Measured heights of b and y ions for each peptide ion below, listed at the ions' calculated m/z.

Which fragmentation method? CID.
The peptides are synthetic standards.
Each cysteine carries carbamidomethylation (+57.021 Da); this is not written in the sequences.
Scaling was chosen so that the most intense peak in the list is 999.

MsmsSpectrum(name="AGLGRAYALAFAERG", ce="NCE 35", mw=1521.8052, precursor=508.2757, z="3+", mass_to_charge=[579.2885,472.7693,432.2201,437.2507,650.3256,546.3035,581.8220,361.1830,290.1479,760.4100,873.4941,944.5312,325.6665,382.2085,380.7086,646.3433,641.3386,763.4097,232.1404,345.1901,499.2587,526.3096,689.3729,697.8806,455.2725,724.3939,726.3913], height=[999,889,579,420,370,340,330,270,240,140,130,120,110,80,60,60,40,40,30,30,30,20,20,20,10,10,10], ann=["y5","b10^2","y4","b9^2","y6","b11^2","b12^2","y3","y5^2","b8","b9","b10","y6^2","y7^2","b8^2","b13^2","y12^2","y7","y2","b7^2","y9^2","b6","b7","y13^2","b5","b14^2","y14^2"])

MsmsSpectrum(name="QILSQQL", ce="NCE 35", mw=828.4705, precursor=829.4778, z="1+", mass_to_charge=[698.3832,588.3351,570.3246,475.2511,355.2340,388.2191,260.1605,442.2660,242.1499,701.4192], height=[999,730,526,494,172,140,129,129,64,32], ann=["b6","y5","b5","y4","b3","y3","y2","b4","b2","y6"])

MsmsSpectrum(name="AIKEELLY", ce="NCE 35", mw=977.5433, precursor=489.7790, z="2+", mass_to_charge=[797.4767,182.0812,794.4294,684.3926,399.2420,295.1652,185.1284,571.3086,408.2493,666.3345,454.2604,537.2919,313.2234,342.7000,442.2660], height=[999,549,350,250,230,180,80,70,50,50,20,20,10,10,10], ann=["b7","y1","y6","b6","b7^2","y2","b2","b5","y3","y5","y7^2","y4","b3","b6^2","b4"])

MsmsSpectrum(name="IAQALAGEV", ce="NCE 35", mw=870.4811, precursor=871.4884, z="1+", mass_to_charge=[754.4094,568.3453,497.3082,625.3668,687.3672,384.2242,488.2715,559.3086,313.1870], height=[999,260,110,110,50,40,30,30,20], ann=["b8","b6","b5","b7","y7","b4","y5","y6","b3"])

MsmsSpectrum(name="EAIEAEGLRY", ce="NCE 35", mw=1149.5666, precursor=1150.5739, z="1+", mass_to_charge=[708.3675,969.5000,1021.5313,508.2878,950.4942,700.3148,813.3989,837.4101,637.3304,443.2137,451.2664,514.2507,643.2933,338.1823], height=[999,969,729,699,110,70,60,50,30,20,20,20,20,10], ann=["y6","b9","y9","y4","y8","b7","b8","y7","y5","b4","y3","b5","b6","y2"])

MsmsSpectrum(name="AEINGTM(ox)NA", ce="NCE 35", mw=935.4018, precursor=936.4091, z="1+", mass_to_charge=[623.2454,736.3294,847.3615,733.3185,509.2024,351.1333,452.1810,586.2831,865.3720,428.2140,485.2354], height=[999,999,619,360,290,180,150,130,50,30,20], ann=["y6","y7","b8","b7","y5","y3","y4","b6","y8","b4","b5"])

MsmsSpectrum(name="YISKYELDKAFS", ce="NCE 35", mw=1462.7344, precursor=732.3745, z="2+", mass_to_charge=[680.3614,606.3190,594.3008,972.4673,1012.4986,1187.5942,567.2773,452.2504,897.4716,1140.5935,655.3450,809.4039,277.1547,784.3876,1211.6306,570.8004,650.8428,492.2816,364.1867,486.7373,550.7848,253.1183,1100.5623,340.6843,324.1554,506.7529], height=[999,350,290,260,250,190,150,140,140,140,120,120,110,110,100,90,70,60,40,40,40,30,30,20,10,10], ann=["y6","b10^2","y10^2","y8","b8","y10","y5","y4","b7","b9","b5","y7","b2","b6","b10","b9^2","y11^2","b4","b3","y8^2","y9^2","y2","y9","y6^2","y3","b8^2"])

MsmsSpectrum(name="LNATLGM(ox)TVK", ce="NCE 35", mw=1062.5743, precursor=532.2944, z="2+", mass_to_charge=[551.2858,836.4546,765.4175,664.3698,228.1343,513.3031,299.1714,383.2124,400.2191,475.7524,494.2643,347.2289,917.4761,950.4976,418.7310,818.4077,246.1812,717.3600,570.3246], height=[999,899,599,589,360,240,190,150,150,100,70,60,60,60,50,40,20,20,10], ann=["y5","y8","y7","y6","b2","b5","b3","y7^2","b4","y9^2","y4","y3","b9","y9","y8^2","b8","y2","b7","b6"])

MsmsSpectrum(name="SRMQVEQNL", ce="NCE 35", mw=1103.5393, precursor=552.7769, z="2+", mass_to_charge=[487.2296,602.3079,503.2395,859.4091,731.3505,246.1448,374.2034,430.2082,861.4135,509.2609,244.1404,973.4520,375.1809,730.3730], height=[999,540,446,351,297,149,149,108,108,54,40,40,27,13], ann=["b8^2","b5","b4","b7","b6","y2","y3","b7^2","y7","y8^2","b2","b8","b3","y6"])

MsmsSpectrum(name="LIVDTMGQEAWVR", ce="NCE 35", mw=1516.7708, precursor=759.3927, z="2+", mass_to_charge=[845.4265,646.3086,460.2667,976.4669,1192.5415,660.3464,531.3038,1058.5187,1077.5146,1244.5980,673.3589,788.4050,1291.6100,987.4816,1343.6664,274.1874,441.2708,730.3804,542.3184,702.8506,858.4390,227.1754,539.2609,326.2438,596.7744,488.7371], height=[999,866,530,408,398,316,275,255,245,245,235,204,204,153,153,143,122,122,112,112,112,71,61,51,20,10], ann=["y7","y11^2","y3","y8","y10","y5","y4","b10","y9","b11","b6","y6","y11","b9","b12","y2","b4","b7","b5","y12^2","b8","b2","y9^2","b3","y10^2","y8^2"])

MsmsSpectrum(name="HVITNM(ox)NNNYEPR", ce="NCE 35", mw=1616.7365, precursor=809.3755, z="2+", mass_to_charge=[1381.6165,1268.5325,1346.5793,272.1717,792.3635,1167.4847,906.4064,237.1346,1053.4418,350.2187,1217.5367,401.2143,564.2776,678.3206,1054.4735,712.3447,565.3093,1480.6849,451.2664,740.8461,940.4305,634.7698,691.3119,826.3876], height=[999,553,384,323,230,215,169,154,123,108,108,92,92,92,92,77,61,61,46,46,46,31,31,15], ann=["y11","y10","b11","y2","y6","y9","y7","b2","y8","b3","b10","y3","y4","y5","b9","b6","b5","y12","b4","y12^2","b8","y10^2","y11^2","b7"])

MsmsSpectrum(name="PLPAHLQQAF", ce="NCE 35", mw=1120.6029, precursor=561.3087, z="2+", mass_to_charge=[911.4734,478.7693,443.2507,456.2403,211.1441,629.3770,757.4355,885.4941,516.2929,365.1819,237.1234,493.2405,743.3835,956.5312,166.0863,379.2340,606.3246,407.7140,512.7823,814.4206,308.1969,1024.5575], height=[999,979,320,290,250,220,210,150,130,110,100,100,100,100,90,80,40,30,30,20,10,10], ann=["y8","b9^2","b8^2","y8^2","b2","b6","b7","b8","b5","y3","y2","y4","y6","b9","y1","b4","y5","y7^2","y9^2","y7","b3","y9"])

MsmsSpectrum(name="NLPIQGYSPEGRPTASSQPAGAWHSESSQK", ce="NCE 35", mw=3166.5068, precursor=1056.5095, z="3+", mass_to_charge=[1470.6971,1301.5995,1191.5571,1148.0410,1365.6288,1034.9934,1284.5967,1273.0887,928.4321,942.4659,642.8020,802.3690,873.4465,1026.5109,665.3101,786.4145,878.4366,970.4993,988.4483,990.9923,1116.5068,1312.6644,1422.1708,879.9057,1099.5419,1183.5798,1295.6252], height=[999,741,483,451,290,226,226,193,161,129,97,97,97,97,64,64,64,64,64,64,64,64,64,32,32,32,32], ann=["y28^2","y25^2","y23^2","y22^2","y26^2","y20^2","y12","y24^2","y18^2","b18^2","y12^2","y7","b8","b20^2","y6","b7","b17^2","b9","y8","b19^2","y10","b12","y27^2","y17^2","b10","b23^2","b25^2"])